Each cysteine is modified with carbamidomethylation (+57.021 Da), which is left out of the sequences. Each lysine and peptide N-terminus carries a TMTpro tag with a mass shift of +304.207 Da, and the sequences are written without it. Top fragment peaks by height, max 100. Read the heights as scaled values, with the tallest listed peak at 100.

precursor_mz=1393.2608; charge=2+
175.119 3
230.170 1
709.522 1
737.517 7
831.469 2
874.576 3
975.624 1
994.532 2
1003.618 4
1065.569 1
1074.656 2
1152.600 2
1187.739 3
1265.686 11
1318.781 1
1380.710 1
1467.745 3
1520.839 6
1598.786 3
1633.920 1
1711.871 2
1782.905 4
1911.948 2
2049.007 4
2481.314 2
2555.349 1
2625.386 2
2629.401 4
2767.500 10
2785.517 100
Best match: KHEALMSDLSAYGSSIQALR
Estimated confidence: confident, 99%
Other contenders: none found
Modified residues: only the fixed ones; Elemental formula: C109[13C]14H203N29[15N]4O37S; Error: -0.7 ppm; Matched intensity: 90%; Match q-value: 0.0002; Observed mass: 2784.507 Da; Order not fixed by the main ion series: G13-L19
Marked peaks:
y1	175.119
a1	709.522
b1	737.517
y8	831.469
b2	874.576
a3	975.624
y9	994.532
b3	1003.618
y10	1065.569
b4	1074.656
y11	1152.600
b5	1187.739
y12	1265.686
b6	1318.781
y13	1380.710
y14	1467.745
b8	1520.839
y15	1598.786
b9	1633.920
y16	1711.871
y17	1782.905
y18	1911.948
y19	2049.007
b18-NH3	2481.314
p	2785.517

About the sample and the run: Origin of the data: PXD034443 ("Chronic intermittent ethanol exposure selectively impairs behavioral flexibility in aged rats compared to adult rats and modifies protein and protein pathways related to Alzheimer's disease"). The sample originates from Rattus norvegicus. Recorded for this sample: material: hippocampus; time: young adult (8 weeks old at start); tmt mix: ethanol gavage and water gavage rats; fraction: 10. Cleaved with trypsin. Which instrument? Q Exactive HF.